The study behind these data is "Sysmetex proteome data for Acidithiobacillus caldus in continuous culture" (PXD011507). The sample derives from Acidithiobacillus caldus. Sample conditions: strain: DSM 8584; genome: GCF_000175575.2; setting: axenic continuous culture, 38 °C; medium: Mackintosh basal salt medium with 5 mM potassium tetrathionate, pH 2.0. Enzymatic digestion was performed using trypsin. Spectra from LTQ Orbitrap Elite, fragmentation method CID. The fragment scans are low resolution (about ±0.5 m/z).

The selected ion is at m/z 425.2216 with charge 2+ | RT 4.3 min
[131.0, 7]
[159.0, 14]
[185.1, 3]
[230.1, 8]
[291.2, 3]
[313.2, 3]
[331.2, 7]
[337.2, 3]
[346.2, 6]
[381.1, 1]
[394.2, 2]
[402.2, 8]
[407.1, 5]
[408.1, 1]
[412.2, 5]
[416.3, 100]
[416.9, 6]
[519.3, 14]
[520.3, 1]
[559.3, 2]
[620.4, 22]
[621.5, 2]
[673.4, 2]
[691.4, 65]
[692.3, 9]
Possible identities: {"SAATVESGK": 0.99}
Modified residues: none
Calculated mass: 848.4240 Da
Precursor error: +5.5 ppm
Explained intensity: 94%
Backbone bonds with an ion: 4 of 8
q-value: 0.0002
From protein: Glycine cleavage system H protein (gcvH, A0A1E7YWM3)
Residues: 50-58
Peaks accounted for:
mz,ion
131.0,a2
159.0,b2
230.1,b3
291.2,y3
313.2,b4-H2O
331.2,b4
337.2,y7-H2O 2+
346.2,y7 2+
402.2,y4-H2O or a5
412.2,b5-H2O
416.3,p-H2O 2+
519.3,y5
520.3,y5 isotope
559.3,b6
620.4,y6
621.5,y6 isotope
673.4,y7-H2O
691.4,y7
692.3,y7 isotope